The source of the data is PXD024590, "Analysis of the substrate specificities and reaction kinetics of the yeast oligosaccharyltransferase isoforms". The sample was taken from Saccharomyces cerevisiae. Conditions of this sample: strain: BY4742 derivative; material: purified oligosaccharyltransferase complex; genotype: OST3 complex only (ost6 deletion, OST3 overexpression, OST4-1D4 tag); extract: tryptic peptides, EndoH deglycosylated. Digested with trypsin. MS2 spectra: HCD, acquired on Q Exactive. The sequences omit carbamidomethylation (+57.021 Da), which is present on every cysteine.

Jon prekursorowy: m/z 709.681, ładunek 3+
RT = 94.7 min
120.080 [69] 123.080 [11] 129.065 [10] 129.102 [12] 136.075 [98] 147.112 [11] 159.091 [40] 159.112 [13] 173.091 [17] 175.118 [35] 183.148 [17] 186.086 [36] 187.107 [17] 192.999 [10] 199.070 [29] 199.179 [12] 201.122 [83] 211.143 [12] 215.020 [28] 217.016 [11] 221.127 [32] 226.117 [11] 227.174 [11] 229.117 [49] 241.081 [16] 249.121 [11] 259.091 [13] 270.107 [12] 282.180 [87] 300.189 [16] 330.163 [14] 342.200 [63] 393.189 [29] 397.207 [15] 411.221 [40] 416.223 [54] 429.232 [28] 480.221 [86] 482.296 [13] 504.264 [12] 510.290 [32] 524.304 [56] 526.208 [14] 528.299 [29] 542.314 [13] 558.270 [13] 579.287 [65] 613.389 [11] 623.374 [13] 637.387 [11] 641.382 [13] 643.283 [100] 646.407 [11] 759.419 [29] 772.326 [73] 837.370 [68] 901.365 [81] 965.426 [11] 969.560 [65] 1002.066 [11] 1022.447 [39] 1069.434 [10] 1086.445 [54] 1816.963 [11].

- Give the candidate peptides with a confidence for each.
  - VSILDILDTAGQEEYSAM[Oxidation]R [very high]

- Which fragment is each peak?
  [(643.283, "y5"), (136.075, "Imm-Y"), (282.180, "b3-H2O"), (480.221, "y4"), (901.365, "y7"), (772.326, "y6"), (837.370, "y7-CH4SO"), (579.287, "y5-CH4SO"), (342.200, "ILD internal"), (416.223, "y4-CH4SO"), (1086.445, "y9"), (1022.447, "y9-CH4SO"), (175.118, "y1"), (510.290, "b5-H2O"), (393.189, "y3"), (528.299, "b5"), (429.232, "SILD internal"), (187.107, "b2"), (300.189, "b3"), (330.163, "LDT internal"), (623.374, "b6-H2O"), (641.382, "b6"), (159.112, "a2"), (613.389, "a6"), (965.426, "y8-CH4SO")]

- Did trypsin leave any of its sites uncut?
  None.